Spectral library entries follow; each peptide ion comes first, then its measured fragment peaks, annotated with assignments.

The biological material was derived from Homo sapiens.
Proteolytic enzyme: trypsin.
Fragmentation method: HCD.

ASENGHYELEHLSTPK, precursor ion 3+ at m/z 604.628
{101.072, 12},{102.056, 25} immonium E,{110.072, 100} immonium H,{120.082, 13},{129.103, 89} y1-H2O+,{130.087, 28} y1-NH3+,{131.082, 24} a2+,{136.076, 11} immonium Y,{141.103, 12},{147.113, 40} y1+,
{159.077, 23} b2+,{169.135, 10},{175.120, 14},{185.093, 19},{195.090, 16},{217.083, 13},{225.099, 12},{244.166, 49} y2+,{284.161, 14},{294.145, 14},
{303.177, 26},{311.172, 22},{324.133, 10},{332.109, 16},{341.698, 14} y6++,{345.216, 10} y3+,{365.175, 15},{379.171, 30},{385.220, 14},{400.692, 12},
{414.692, 33},{423.200, 41},{432.249, 11} y4+,{466.242, 46},{471.234, 19},{492.217, 12} b9-H2O++,{515.259, 18},{545.331, 12} y5+,{545.935, 12},{580.943, 20} y15+++,
{586.325, 24},{598.626, 10} precursor-H2O+++,{598.954, 17} precursor-NH3+++,{614.327, 19},{628.311, 10},{642.846, 26},{646.316, 17},{677.349, 11} y11++,{682.393, 10} y6+,{683.340, 11},
{705.855, 13} y12++,{745.377, 25},{751.860, 24},{759.345, 30},{762.872, 20} y13++,{795.384, 13},{818.386, 11} y14-H2O++,{827.395, 13} y14++,{870.916, 17} y15++,{872.430, 28},
{908.447, 20},{985.534, 12},{1130.485, 10} b10+,{1216.620, 11} y10+
P(correct): 99%